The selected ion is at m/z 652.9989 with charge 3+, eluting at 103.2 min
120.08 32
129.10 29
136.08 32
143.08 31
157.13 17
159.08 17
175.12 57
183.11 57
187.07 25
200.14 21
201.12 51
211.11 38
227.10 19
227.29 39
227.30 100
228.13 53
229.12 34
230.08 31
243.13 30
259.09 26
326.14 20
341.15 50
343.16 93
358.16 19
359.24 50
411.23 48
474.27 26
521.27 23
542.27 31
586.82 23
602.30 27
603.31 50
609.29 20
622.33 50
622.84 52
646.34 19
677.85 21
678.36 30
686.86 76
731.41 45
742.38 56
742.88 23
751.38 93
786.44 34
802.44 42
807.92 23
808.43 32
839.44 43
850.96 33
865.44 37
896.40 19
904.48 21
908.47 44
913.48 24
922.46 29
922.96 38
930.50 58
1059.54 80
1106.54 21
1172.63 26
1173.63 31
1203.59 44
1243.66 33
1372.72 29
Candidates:
- LNDLEEALQ(+0.98)QAKEDLAR	0.98
Mods: deamidation on Q9
Elemental formula: C82H137N23O32
Monoisotopic mass: 1955.9800 Da
Error: -2.6 ppm
Explained intensity: 65%
Bond coverage: 15 of 16
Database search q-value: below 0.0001
Source protein: Keratin, type II cytoskeletal 2 epidermal (KRT2, P35908)
Organism: Homo sapiens
Precursor neutral mass: 1955.975 Da
Assignments:
120.08 32 n/a
129.10 29 n/a
136.08 32 n/a
143.08 31 n/a
157.13 17 n/a
159.08 17 n/a
175.12 57 y1
183.11 57 n/a
187.07 25 n/a
200.14 21 a2
201.12 51 internal-DL-CO
211.11 38 b2-NH3
227.10 19 n/a
227.29 39 n/a
227.30 100 n/a
228.13 53 b2
229.12 34 internal-DL
230.08 31 internal-ND
243.13 30 internal-LE
259.09 26 internal-EE
326.14 20 b3-NH3
341.15 50 n/a
343.16 93 b3
358.16 19 internal-DLE
359.24 50 y3
411.23 48 n/a
474.27 26 y4
521.27 23 y9-H2O++
542.27 31 n/a
586.82 23 y10++
602.30 27 n/a
603.31 50 y5
609.29 20 n/a
622.33 50 y11++
622.84 52 y11++ isotope
646.34 19 n/a
677.85 21 b12++
678.36 30 b12++ isotope
686.86 76 y12++
731.41 45 y6
742.38 56 y13-H2O++
742.88 23 y13-NH3++
751.38 93 y13++
786.44 34 n/a
802.44 42 y7
807.92 23 y14++
808.43 32 y14++ isotope
839.44 43 n/a
850.96 33 n/a
865.44 37 y15++
896.40 19 n/a
904.48 21 n/a
908.47 44 n/a
913.48 24 y8-NH3
922.46 29 y16++
922.96 38 y16++ isotope
930.50 58 y8
1059.54 80 y9
1106.54 21 n/a
1172.63 26 y10
1173.63 31 y10 isotope
1203.59 44 n/a
1243.66 33 y11
1372.72 29 y12

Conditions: Sample origin: Arabidopsis thaliana. Experimental condition: strain: Col-0; material: seedlings, 7-day-old; extract: streptavidin pull-down of biotinylated proteins, on-bead trypsin digest. The enzyme used for digestion was trypsin. Spectra were recorded on Orbitrap Exploris 480 using HCD fragmentation.